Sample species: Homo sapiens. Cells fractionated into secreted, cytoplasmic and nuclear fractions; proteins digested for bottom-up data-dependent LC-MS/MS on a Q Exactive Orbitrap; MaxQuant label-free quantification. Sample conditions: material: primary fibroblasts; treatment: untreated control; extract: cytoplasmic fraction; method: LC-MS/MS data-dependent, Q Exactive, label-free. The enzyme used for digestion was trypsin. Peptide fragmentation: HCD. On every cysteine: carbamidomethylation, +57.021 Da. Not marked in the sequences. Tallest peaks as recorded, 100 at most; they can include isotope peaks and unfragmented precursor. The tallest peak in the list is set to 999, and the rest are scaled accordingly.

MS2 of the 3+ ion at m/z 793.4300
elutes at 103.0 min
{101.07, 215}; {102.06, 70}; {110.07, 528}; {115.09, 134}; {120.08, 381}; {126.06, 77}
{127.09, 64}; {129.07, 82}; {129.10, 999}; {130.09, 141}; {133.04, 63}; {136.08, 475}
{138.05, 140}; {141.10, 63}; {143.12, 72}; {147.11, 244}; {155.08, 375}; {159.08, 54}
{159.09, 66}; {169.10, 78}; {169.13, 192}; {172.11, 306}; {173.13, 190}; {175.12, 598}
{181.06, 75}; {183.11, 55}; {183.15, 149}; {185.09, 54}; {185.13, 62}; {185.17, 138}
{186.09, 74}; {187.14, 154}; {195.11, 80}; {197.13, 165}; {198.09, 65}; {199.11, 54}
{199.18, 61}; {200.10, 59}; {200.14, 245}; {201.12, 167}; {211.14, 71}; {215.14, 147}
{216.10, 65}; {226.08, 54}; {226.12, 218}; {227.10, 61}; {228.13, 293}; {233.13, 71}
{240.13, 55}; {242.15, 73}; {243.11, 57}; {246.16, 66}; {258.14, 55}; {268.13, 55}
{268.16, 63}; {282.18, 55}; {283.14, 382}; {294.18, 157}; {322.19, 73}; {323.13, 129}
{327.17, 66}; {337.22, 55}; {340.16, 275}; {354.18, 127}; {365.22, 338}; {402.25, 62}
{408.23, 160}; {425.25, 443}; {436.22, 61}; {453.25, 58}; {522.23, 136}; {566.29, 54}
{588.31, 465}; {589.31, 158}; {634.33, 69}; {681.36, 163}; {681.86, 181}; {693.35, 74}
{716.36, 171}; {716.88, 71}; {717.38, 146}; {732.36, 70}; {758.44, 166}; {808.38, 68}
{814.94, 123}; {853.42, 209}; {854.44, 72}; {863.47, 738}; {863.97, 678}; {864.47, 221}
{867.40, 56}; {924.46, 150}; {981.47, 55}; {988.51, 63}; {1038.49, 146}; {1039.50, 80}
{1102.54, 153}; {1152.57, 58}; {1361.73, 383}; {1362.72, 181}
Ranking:
* QAPGQGLPPVAPILNAHQPSTQR selected as M+1	fairly high, 90%
Molecular formula: C104H169N33O31; Theoretical neutral mass: 2376.2662 Da; Share of listed intensity explained: 48%; Protein: Integrin alpha-7 (ITGA7, Q13683); Protein positions: 649-671; Order not fixed by the main ion series: Q1-A2, P3-G4, Q5-L7, P9-V10, P12-L14, P19-Q22
Interpreted peaks:
a1	101.07
imm. H	110.07
a2	172.11
y1	175.12
b2	200.10
APG internal	226.12
GQG internal	243.11
GLP internal	268.16
API internal	282.18
PGQ internal	283.14
PPV internal	294.18
PGQG internal	340.16
b4	354.18
GLPP internal	365.22
PGQGL internal	453.25
b6-NH3	522.23
y5	588.31
y5 13C	589.31
b7-H2O	634.33
y12++	681.36
y12++ 13C	681.86
y6	716.36
y13++	716.88
y13++ 13C	717.38
b8-NH3	732.36
y15++	814.94
y7	853.42
y16++	863.47
y16++ 13C	863.97
y16++ 13C2	864.47
y8	924.46
y9	1038.49
y9 13C	1039.50
y12	1361.73
y12 13C	1362.72